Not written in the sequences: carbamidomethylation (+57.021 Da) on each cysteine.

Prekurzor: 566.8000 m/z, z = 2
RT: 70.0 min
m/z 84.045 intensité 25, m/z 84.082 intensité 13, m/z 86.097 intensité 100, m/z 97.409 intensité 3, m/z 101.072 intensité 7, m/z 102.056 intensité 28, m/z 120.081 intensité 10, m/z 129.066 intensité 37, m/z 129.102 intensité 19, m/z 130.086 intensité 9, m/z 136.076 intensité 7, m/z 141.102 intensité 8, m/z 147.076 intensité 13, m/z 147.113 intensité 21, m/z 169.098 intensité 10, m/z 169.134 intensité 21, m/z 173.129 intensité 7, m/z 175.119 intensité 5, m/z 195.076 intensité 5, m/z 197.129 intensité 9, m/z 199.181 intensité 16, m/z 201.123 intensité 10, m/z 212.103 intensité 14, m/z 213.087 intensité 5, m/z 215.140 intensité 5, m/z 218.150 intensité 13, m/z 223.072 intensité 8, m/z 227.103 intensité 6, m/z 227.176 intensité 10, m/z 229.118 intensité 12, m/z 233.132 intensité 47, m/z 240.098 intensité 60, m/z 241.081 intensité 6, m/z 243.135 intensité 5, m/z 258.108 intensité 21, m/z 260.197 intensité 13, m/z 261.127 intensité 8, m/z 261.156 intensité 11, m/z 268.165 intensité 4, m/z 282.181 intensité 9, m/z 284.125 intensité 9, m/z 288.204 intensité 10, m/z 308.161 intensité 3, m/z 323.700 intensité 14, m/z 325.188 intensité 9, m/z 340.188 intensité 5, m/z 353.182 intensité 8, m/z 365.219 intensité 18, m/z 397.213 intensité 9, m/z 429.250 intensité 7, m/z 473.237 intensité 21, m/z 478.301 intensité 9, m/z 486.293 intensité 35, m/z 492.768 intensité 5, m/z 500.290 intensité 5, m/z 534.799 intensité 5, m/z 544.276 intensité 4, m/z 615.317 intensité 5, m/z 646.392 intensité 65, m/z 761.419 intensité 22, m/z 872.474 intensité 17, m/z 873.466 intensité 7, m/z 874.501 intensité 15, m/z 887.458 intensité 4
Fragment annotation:
86.097,Imm-L/I
646.392,y6
240.098,b2-H2O
102.056,a1
84.045,Imm-E-H2O
761.419,y7
258.108,b2
147.113,y1
129.102,y1-H2O
365.219,y3
874.501,y8
323.700,y6(2+)
84.082,Imm-K-NH3
218.150,y2
229.118,internal ID
201.123,y2-NH3
169.098,internal PA
120.081,Imm-F
130.086,y1-NH3
282.181,internal PAL
284.125,internal DPA
478.301,y4
141.102,internal PA-CO
353.182,b3-H2O
101.072,Imm-Q
429.250,internal PALF
241.081,b2-NH3
500.290,internal PALFA
213.087,internal DP
Proposed peptides:
* EQIDPALFAK with an M+1 precursor (prob. 90%)
Mods: none
Matched intensity: 58%
Cleavages seen: 7 of 9
Source protein: Splicing regulator SDE2 (SDE2, Q6IQ49)
Position in protein: 435-444
Order taken from the database: E1-Q2, P5-A6

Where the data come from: In terms of species, the sample is from Homo sapiens. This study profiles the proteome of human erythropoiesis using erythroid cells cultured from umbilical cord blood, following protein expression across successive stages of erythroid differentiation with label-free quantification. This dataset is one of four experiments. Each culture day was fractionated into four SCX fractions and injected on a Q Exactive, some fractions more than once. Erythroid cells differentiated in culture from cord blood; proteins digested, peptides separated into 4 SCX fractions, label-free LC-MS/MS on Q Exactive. The enzyme used for digestion was trypsin. MS2 fragmentation method: HCD.